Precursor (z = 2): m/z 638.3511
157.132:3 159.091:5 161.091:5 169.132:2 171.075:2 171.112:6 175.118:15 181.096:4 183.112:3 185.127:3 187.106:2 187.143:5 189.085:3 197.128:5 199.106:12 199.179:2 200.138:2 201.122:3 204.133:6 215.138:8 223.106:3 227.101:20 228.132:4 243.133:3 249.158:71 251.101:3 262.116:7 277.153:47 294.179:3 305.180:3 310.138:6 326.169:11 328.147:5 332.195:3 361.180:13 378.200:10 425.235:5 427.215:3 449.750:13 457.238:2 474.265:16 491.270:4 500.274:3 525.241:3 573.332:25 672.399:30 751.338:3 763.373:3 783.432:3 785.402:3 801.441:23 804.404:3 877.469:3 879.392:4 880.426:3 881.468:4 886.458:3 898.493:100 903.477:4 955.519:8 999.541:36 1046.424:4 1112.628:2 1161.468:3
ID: YLTPEVVIGER - 0.99
Elemental formula: C58H94N14O18; Theoretical neutral mass: 1274.6871 Da; Error: +0.5 ppm; Matched intensity: 81%; Bond coverage: 9 of 10; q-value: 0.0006; Measured neutral mass: 1274.688 Da; Order taken from the database: G9-E10
Annotated peaks: y8 (898.493), a2 (249.158), b2 (277.153), y9 (999.541), y6 (672.399), y5 (573.332), y7 (801.441), internal PE (227.101), y4 (474.265), y1 (175.118), y3 (361.180), y8^2 (449.750), internal TP (199.106), internal PEV (326.169), b3 (378.200), internal LT (215.138), internal TPE-H2O (310.138), internal IG (171.112), internal TPE (328.147), internal PEVV (425.235), internal LT-H2O (197.128), internal LT-CO (187.143), y9-H2O^2 (491.270), y8-NH3 (881.468), internal TP-H2O (181.096), internal TPEV (427.215), y7-H2O (783.432), y9^2 (500.274), y10 (1112.628), b4-H2O (457.238)

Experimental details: Digestion was done with trypsin. Source instrument: Q Exactive.